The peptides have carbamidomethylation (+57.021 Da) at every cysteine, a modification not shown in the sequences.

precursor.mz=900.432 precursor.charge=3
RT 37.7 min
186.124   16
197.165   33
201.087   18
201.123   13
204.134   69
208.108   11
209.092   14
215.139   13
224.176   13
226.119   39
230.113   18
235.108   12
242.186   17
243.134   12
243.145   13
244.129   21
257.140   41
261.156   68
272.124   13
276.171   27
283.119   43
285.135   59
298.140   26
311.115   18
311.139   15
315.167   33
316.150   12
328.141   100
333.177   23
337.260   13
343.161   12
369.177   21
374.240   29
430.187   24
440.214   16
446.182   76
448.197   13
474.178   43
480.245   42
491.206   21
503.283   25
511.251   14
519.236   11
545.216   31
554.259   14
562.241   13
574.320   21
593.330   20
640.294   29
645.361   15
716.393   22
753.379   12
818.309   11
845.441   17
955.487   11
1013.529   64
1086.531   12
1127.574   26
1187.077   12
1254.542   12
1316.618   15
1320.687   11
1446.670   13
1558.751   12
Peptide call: (carb)-HFYASEGFTVDFKNPAEAAAEINK - 55% or HFYASEGFTVDFK(carb)NPAEAAAEINK - 5% or something unlisted - 40%
Same sequence; the site is what is uncertain.
Observed mass: 2698.274 Da
Peak annotations under the best match: 243.145 is y2-H2O+, 244.129 is y2-NH3+, 261.156 is y2+, 272.124 is internal AEA, 298.140 is internal PAE, 316.150 is internal TVD, 328.141 is b2+, 343.161 is internal AEAA, 369.177 is internal PAEA, 374.240 is y3+, 440.214 is internal PAEAA, 491.206 is b3+, 503.283 is y4+, 511.251 is internal PAEAAA, 562.241 is b4+, 574.320 is y5+, 645.361 is y6+, 716.393 is y7+, 845.441 is y8+, 1013.529 is y10+, 1127.574 is y11+

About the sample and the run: Cleaved with trypsin. Instrument and fragmentation method: Q Exactive, HCD.